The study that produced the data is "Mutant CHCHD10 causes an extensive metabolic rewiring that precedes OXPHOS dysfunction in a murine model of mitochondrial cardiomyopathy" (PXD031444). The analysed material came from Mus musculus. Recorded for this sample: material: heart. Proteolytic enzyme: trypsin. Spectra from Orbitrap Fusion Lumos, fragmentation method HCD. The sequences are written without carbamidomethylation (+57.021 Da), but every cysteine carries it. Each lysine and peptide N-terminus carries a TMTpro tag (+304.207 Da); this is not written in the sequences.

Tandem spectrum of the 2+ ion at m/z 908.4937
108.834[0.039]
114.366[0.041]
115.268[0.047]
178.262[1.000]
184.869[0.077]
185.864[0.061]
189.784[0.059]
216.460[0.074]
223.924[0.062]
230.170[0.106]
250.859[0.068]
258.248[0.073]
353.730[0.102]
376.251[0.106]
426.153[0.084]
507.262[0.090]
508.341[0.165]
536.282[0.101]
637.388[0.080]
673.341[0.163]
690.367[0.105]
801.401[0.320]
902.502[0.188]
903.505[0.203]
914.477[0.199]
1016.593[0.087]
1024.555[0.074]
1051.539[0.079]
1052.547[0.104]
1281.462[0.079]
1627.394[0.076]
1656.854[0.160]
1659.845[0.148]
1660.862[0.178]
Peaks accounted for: 508.341 y2 +GK; 637.388 y3 +E; 902.502 y5 +HQ; 376.251 b1 +A; 536.282 b2 +C; 673.341 b3 +H; 801.401 b4 +Q; 914.477 b5 +L; 1051.539 b6 +H; 426.153 int CHQ; 903.505 y5 M+1; 1052.547 b6 M+1
Match: ACHQLHQEGK 99%
Mods: only the fixed ones
Elemental formula: C65[13C]14H128N20[15N]4O22S
Precursor mass error: +1.2 ppm
Bond coverage: 8 of 9
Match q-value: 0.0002
Protein match: Aflatoxin B1 aldehyde reductase member 2 (Akr7a2, Q8CG76)
Protein positions: 163-172
Species: Mus musculus
Precursor neutral mass: 1814.973 Da
Stretches of unproven order: G9-K10